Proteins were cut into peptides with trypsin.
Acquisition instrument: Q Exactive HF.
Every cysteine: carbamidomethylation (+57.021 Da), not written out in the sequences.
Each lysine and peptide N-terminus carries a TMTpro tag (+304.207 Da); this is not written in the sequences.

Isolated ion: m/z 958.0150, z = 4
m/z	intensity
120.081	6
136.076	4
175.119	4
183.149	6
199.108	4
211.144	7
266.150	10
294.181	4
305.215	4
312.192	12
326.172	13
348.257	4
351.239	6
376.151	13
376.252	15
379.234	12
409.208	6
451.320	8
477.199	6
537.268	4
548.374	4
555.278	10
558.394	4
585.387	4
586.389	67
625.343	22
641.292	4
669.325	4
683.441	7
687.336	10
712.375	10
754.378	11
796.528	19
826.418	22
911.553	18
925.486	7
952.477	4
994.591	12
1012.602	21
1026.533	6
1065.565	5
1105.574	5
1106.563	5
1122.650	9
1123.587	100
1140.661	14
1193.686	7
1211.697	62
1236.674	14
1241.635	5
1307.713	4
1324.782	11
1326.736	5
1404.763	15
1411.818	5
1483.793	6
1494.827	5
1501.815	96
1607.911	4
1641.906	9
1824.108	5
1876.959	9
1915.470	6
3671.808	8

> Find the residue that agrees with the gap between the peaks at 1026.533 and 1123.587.
Taking the difference yields 97.054, in agreement with proline (P), residue mass 97.053.

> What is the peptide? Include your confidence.
APLPLDTQALSETPLTPYDPPALPTVNSPPGQAR
Est. probability: 99%

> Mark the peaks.
136.08 = immonium Y, 175.12 = y1+, 183.15 = int(PL-CO), 199.11 = int(TP), 211.14 = int(PL), 266.15 = int(PPA), 294.18 = int(TPL-H2O), 305.22 = tag ion, 312.19 = int(TPL), 326.17 = int(PLD), 348.26 = a1+, 376.15 = int(PYD), 376.25 = b1+, 379.23 = int(PPAL), 477.20 = int(TPYD), 555.28 = int(PLDTQ), 558.39 = a3+, 586.39 = b3+, 625.34 = y6+, 641.29 = int(PYDPPA), 683.44 = b4+, 687.34 = int(PLTPYD), 712.38 = y7+, 796.53 = b5+, 826.42 = y8+, 911.55 = b6+, 925.49 = y9+, 994.59 = b7-H2O+, 1012.60 = b7+, 1026.53 = y10+, 1105.57 = y11-H2O+, 1106.56 = y11-NH3+, 1122.65 = b8-H2O+, 1123.59 = y11+, 1140.66 = b8+, 1193.69 = b9-H2O+, 1211.70 = b9+, 1236.67 = y12+, 1307.71 = y13+, 1324.78 = b10+, 1404.76 = y14+, 1411.82 = b11+, 1483.79 = y15-H2O+, 1501.82 = y15+, 1641.91 = b13+, 1876.96 = y18+

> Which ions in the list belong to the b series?
b1, b3, b4, b5, b6, b7, b8, b9, b10, b11 and b13.

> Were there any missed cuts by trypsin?
Missed cleavages: none.